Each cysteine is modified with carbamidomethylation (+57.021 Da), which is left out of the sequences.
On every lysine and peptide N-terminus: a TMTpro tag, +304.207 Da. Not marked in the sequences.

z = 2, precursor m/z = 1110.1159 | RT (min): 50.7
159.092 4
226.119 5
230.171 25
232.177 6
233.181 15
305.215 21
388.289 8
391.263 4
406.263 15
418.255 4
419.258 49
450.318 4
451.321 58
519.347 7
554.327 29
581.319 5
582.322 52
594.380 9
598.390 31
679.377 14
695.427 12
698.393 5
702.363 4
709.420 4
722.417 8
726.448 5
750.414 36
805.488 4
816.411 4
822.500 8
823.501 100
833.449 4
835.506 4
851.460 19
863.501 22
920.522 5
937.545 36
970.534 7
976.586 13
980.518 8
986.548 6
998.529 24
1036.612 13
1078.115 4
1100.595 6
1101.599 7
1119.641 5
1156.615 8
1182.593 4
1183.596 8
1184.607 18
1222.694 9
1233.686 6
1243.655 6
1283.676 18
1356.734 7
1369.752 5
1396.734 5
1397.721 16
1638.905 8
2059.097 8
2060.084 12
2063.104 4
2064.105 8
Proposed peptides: {"TICAILE[Methyl]NYQTE[Methyl]K": "probable"}
Molecular formula: C86[13C]14H165N19[15N]4O30S
Theoretical neutral mass: 2218.2165 Da
Intensity explained: 29%
Fragment ions:
305.215  tag ion
406.263  b(1)
451.321  y(1)
519.347  b(2)
594.380  y(2)
679.377  b(3)
695.427  y(3)
722.417  a(4)
750.414  b(4)
835.506  a(5)
863.501  b(5)
976.586  b(6)
986.548  y(5)
1100.595  y(6)
1101.599  parent-NH3²⁺
1119.641  b(7)
1233.686  b(8)
1243.655  y(7)
1356.734  y(8)

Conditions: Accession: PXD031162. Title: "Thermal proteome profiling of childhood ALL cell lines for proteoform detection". Organism(s): Homo sapiens. Digestion of the proteins employed trypsin. Acquisition details: instrument Q Exactive HF, fragmentation HCD.